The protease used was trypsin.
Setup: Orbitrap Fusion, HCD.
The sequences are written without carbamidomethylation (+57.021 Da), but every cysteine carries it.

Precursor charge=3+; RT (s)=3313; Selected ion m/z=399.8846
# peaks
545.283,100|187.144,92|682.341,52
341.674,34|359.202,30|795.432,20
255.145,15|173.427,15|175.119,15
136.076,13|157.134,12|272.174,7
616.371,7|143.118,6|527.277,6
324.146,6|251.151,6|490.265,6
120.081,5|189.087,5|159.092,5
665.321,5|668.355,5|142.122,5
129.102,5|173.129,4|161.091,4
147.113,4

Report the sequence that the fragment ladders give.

Precursor neutral mass is 1196.632 Da (m/z 399.8846, charge state 3+).

y ladder (C-terminus first), start = water + proton (19.018):
y1 175.119: +156.101 = R
y2 272.174: +97.055 = P
y3 359.202: +87.028 = S
y4 545.283: +186.081 = W
y5 682.341: +137.058 = H
y6 795.432: +113.091 = L/I
Subtract the last y ion from the whole peptide (MH+): 402.21 = an unread stretch

These steps get as far as [402.21]LHWSPR, leaving the gaps open. L stands for leucine or isoleucine, which have the same mass.

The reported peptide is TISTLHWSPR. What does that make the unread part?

402.21 = TIST (calculated 402.211)
Whole peptide: calculated 1196.630 Da, measured 1196.632.

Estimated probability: 99%
Peaks accounted for: 175.119 is y1, 272.174 is y2, 359.202 is y3, 545.283 is y4, 682.341 is y5, 341.674 is y5^2+, 795.432 is y6, 255.145 is y2-NH3, 527.277 is y4-H2O, 665.321 is y5-NH3, 187.144 is a2, 161.091 is internal ST-CO, 189.087 is internal ST, 251.151 is internal LH, 324.146 is internal HW, 159.092 is immonium W